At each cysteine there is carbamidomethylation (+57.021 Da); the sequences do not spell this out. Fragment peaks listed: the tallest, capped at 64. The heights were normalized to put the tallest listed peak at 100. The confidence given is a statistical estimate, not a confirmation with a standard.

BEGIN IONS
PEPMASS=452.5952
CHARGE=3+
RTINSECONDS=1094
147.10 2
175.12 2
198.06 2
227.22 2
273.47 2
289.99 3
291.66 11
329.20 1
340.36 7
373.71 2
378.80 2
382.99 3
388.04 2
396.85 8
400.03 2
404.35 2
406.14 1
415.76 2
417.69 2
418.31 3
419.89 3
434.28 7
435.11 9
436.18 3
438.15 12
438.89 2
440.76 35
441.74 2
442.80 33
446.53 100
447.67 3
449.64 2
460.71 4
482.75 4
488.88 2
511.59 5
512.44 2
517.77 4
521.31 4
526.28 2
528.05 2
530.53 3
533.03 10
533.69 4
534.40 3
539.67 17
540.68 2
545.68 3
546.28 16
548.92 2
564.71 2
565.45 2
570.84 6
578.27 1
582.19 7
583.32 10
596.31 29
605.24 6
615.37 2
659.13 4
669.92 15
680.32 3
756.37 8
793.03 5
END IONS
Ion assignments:
291.66,b5-H2O++
418.31,y4+
442.80,y8++
446.53,precursor-H2O+++
521.31,y9++
539.67,b10-H2O++
546.28,y5+
548.92,b10++
570.84,y10++
582.19,b5-H2O+
583.32,b5-NH3+
596.31,b11-H2O++
756.37,y7+
Call: QSVREPLQTGLK
Probability: 0.99
Modified residues: none | Calculated mass: 1354.7569 Da | Explained intensity: 53% | Bonds covered: 7 of 11 | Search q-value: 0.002 | Protein: ATP synthase subunit alpha (atpA, A0A2T5IN56) | Location: 140-151 | Protein's organism: Trichococcus patagoniensis

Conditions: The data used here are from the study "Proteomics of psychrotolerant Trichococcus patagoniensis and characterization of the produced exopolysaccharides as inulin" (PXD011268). Sample from Trichococcus patagoniensis. Sample conditions: strain: DSM 18806T; material: cells; treatment: growth at 0 °C; extract: French press lysate, in-gel tryptic digest; fraction: gel slice c. The sample was digested using trypsin. For these measurements the instrument was LTQ Orbitrap and fragmentation was done by CID. Low-resolution MS/MS; allow 0.5 m/z on fragment masses.